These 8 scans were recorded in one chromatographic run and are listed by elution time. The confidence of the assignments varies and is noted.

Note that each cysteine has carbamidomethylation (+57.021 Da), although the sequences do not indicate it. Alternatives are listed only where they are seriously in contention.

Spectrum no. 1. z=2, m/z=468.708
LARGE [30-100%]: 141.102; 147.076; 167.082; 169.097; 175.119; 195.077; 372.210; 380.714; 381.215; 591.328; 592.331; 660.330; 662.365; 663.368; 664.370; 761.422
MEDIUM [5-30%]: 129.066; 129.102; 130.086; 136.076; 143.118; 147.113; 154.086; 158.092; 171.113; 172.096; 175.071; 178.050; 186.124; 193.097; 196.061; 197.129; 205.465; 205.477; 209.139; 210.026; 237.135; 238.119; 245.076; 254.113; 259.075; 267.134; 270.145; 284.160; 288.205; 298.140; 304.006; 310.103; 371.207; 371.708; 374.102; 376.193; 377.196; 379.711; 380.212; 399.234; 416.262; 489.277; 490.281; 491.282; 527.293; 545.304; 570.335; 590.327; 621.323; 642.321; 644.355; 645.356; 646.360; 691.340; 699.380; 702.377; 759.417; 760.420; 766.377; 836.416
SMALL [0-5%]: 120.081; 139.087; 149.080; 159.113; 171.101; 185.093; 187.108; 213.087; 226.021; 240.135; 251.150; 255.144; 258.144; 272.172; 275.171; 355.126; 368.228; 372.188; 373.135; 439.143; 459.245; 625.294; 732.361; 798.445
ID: EM(ox)DEQIR
Confidence in the match: 90%
Peak labels:
  660.33 y5
  175.12 y1
  416.26 y3
  259.08 b2-H2O
  545.30 y4
  288.21 y2
  527.29 y4-H2O
  374.10 b3-H2O
  642.32 y5-H2O
  158.09 y1-NH3
  399.23 y3-NH3
  213.09 b2-CH4SO

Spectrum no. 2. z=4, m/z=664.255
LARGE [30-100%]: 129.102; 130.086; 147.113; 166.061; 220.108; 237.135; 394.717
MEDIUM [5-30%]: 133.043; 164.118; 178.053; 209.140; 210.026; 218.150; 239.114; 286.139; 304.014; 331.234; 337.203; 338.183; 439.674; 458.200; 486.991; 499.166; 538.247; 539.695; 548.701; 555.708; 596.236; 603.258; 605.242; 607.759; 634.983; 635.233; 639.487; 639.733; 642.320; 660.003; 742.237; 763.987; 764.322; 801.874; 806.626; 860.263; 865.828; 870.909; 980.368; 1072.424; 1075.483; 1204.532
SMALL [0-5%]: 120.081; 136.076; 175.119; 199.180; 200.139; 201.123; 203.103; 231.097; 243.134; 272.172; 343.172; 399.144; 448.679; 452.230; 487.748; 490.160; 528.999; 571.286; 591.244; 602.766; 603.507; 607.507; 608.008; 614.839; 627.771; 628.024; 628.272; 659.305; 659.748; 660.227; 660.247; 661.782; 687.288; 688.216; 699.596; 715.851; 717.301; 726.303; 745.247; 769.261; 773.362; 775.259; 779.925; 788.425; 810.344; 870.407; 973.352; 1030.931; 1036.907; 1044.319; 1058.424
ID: unknown

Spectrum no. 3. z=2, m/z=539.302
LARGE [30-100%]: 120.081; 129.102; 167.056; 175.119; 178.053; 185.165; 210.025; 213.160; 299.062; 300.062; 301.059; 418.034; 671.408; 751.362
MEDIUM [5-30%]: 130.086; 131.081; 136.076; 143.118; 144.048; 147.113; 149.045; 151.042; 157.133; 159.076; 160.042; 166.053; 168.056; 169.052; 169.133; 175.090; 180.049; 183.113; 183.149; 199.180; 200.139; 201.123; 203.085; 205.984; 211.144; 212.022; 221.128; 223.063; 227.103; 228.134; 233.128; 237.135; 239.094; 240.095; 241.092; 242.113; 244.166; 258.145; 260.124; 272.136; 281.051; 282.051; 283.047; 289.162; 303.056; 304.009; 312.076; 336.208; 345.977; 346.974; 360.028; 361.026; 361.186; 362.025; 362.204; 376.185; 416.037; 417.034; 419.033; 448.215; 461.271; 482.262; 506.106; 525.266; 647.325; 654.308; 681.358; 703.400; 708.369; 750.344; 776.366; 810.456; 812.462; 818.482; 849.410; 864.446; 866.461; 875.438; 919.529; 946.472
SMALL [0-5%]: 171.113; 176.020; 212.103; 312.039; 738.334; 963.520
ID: SLPVGYNISK
Confidence in the match: 55%
Peak labels:
  129.10 y1-H2O
  147.11 y1
  136.08 imm Y
  130.09 y1-NH3
  461.27 y4
  201.12 b2
  681.36 y6
  183.11 b2-H2O

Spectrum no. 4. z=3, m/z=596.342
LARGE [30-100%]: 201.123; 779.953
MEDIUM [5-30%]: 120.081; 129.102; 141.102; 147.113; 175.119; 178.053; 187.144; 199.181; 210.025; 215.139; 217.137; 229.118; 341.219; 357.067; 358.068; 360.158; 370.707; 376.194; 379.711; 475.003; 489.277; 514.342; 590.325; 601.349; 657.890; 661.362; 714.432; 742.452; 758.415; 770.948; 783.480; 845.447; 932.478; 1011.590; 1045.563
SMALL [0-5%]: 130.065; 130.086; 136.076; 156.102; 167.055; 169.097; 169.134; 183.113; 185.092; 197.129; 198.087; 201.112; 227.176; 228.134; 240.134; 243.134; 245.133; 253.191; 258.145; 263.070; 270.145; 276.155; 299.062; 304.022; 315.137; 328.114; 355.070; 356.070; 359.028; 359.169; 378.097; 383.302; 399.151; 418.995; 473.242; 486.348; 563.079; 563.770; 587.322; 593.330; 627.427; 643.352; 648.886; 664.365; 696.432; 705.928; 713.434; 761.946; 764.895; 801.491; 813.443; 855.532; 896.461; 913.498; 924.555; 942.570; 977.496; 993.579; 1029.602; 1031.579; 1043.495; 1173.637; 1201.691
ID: unknown

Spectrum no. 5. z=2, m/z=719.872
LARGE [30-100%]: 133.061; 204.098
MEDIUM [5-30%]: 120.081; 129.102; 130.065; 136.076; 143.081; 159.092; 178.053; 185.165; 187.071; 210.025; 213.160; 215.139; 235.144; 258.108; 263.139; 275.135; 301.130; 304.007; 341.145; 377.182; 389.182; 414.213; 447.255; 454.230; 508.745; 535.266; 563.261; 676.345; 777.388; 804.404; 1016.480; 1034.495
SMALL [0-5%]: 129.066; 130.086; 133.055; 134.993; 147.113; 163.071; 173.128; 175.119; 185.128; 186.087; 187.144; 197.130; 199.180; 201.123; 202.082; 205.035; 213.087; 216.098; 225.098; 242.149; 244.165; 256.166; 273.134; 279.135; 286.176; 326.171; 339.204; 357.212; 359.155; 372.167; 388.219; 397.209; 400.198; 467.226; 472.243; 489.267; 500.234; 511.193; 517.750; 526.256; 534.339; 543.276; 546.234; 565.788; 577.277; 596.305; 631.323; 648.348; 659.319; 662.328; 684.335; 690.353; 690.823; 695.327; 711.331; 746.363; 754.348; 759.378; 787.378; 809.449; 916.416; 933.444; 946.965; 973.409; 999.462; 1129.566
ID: not identified

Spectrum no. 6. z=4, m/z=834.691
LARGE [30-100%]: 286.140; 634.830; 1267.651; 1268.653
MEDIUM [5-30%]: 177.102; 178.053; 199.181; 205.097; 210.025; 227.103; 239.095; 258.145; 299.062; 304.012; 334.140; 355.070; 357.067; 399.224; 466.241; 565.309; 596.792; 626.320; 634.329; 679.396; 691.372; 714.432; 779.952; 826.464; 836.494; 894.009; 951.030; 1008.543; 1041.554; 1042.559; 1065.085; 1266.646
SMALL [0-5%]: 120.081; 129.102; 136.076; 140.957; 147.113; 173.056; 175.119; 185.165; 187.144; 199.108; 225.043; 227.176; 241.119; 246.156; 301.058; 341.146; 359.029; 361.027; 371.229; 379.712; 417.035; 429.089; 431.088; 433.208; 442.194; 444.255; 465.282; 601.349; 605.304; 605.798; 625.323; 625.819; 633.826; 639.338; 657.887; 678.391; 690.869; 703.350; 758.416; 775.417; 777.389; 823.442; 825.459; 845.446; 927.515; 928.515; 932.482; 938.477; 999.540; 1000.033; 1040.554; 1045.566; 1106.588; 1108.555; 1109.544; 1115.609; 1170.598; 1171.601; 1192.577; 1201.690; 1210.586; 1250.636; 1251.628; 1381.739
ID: unknown

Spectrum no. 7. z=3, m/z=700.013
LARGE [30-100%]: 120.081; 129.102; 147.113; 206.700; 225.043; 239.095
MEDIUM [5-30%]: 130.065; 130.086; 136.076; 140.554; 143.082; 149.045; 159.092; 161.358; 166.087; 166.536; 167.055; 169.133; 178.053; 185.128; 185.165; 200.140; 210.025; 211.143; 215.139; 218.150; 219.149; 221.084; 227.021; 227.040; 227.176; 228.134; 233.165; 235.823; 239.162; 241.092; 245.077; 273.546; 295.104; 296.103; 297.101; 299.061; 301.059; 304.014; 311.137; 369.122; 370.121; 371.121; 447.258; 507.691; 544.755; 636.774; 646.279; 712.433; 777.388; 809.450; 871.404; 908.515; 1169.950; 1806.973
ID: no confident match

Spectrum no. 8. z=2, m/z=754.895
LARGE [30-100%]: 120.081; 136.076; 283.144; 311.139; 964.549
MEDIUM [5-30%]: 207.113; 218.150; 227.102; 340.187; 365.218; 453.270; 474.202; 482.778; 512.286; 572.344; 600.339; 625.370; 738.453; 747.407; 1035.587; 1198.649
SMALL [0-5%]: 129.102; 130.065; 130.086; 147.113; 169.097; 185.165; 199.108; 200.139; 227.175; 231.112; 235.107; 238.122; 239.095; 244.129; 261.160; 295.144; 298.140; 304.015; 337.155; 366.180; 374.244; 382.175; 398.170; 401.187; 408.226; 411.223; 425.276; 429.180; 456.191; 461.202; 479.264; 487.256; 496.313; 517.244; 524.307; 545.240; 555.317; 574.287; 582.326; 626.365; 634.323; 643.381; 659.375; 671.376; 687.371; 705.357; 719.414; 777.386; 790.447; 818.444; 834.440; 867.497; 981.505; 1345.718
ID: not identified

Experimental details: Source organism: Homo sapiens. The peptides result from digestion with trypsin. Instrument: Q Exactive HF; fragmentation: HCD.